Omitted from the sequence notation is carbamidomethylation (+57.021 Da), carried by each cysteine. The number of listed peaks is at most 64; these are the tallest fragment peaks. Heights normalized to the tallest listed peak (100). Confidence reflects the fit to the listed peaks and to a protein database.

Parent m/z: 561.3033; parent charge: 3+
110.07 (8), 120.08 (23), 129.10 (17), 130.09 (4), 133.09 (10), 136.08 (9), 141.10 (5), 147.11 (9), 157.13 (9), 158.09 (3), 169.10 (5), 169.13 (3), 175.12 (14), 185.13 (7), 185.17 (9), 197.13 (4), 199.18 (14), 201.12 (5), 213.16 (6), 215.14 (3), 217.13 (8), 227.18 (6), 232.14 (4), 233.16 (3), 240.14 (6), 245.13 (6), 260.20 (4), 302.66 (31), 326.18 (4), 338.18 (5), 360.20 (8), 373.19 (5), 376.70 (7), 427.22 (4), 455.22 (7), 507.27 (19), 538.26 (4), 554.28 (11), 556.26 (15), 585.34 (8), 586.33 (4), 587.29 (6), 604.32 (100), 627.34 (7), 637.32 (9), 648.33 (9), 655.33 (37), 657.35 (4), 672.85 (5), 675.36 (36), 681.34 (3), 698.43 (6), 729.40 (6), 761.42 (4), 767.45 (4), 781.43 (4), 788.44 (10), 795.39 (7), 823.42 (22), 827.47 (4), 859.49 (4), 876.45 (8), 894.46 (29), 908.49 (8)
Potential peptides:
- TPVEEVPAAIAPFQGR: 99%
PTMs: none
Chemical formula: C76H120N20O23
Calculated monoisotopic mass: 1680.8835 Da
Mass error: +2.7 ppm
Matched intensity: 70%
Bond coverage: 11 of 15
From protein: Splicing factor 3B subunit 3 (SF3B3, Q15393)
Position in protein: 943-958
Organism: Homo sapiens
Precursor neutral mass: 1680.888 Da
Residues the ladder does not order: T1-E4, P7-A8
Peak assignments: 175.12 y1; 232.14 y2; 360.20 y3; 507.27 y4; 604.32 y5; 302.66 y5++; 675.36 y6; 338.18 y6++; 788.44 y7; 427.22 b4; 556.26 b5; 655.33 b6; 823.42 b8; 894.46 b9; 158.09 y1-NH3; 587.29 y5-NH3; 538.26 b5-H2O; 637.32 b6-H2O; 876.45 b9-H2O; 627.34 a6; 141.10 PA-CO internal; 157.13 AI-CO internal; 169.10 PA internal; 169.13 PV-CO internal; 185.13 AI internal; 197.13 PV internal; 217.13 PF-CO internal; 240.14 PAA internal; 245.13 PF internal; 373.19 PFQ internal; 455.22 PVEE internal; 554.28 PVEEV internal; 120.08 imm(F)

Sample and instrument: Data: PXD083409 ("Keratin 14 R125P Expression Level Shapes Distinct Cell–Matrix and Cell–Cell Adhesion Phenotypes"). This one is from Homo sapiens. Experimental condition: material: integrin adhesion complexes from keratinocytes; time: 72 h culture; extract: DTBP-crosslinked integrin adhesion complex isolation, in-gel trypsin digestion. Protease used: trypsin. Data acquired on Q Exactive HF.